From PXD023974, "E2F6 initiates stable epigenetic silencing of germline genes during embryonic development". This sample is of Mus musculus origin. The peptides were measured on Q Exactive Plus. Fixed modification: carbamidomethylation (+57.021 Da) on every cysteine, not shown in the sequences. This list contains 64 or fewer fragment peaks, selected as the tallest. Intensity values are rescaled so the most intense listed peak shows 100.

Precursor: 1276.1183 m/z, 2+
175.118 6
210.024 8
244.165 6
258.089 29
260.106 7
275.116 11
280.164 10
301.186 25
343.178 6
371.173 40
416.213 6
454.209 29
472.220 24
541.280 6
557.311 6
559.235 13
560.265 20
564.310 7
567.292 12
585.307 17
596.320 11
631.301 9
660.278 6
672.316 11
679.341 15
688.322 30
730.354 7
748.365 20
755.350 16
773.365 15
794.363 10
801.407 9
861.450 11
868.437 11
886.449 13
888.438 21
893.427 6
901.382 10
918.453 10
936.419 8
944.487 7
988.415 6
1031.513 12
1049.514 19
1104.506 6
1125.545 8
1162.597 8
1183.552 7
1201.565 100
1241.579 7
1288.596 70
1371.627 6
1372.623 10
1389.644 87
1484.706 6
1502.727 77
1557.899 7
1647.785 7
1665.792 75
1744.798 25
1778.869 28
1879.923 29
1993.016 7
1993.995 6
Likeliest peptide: IGMPCLTLYLTSPSESLGAGSDGPK
Confidence in the match: 0.99
Elemental formula: C110H179N27O38S2; Monoisotopic mass: 2550.2346 Da; Explained intensity: 77%; Protein: LINE-1 type transposase domain-containing protein 1 (L1td1, Q587J6); Taxon: Mus musculus; Order not shown by the fragments: I1-M3, P4-C5, S14-E15, G20-S21, P24-K25
Peak assignments: 244.17: y2; 258.09: internal PC; 301.19: y3; 371.17: internal PCL; 416.21: y4; 472.22: internal PCLT; 559.24: b5; 560.27: y6; 585.31: internal PCLTL; 631.30: y7; 672.32: b6; 688.32: y8; 748.37: internal PCLTLY; 755.35: b7-H2O; 773.37: b7; 801.41: y9; 868.44: b8-H2O; 886.45: b8; 888.44: y10; 1049.51: b9; 1104.51: y12; 1125.55: y22++; 1162.60: b10; 1183.55: y13-H2O; 1201.57: y13; 1288.60: y14; 1371.63: y15-H2O; 1372.62: y15-NH3; 1389.64: y15; 1484.71: y16-H2O; 1502.73: y16; 1647.79: y17-H2O; 1665.79: y17; 1778.87: y18; 1879.92: y19; 1993.02: y20; 1994.00: y20 M+1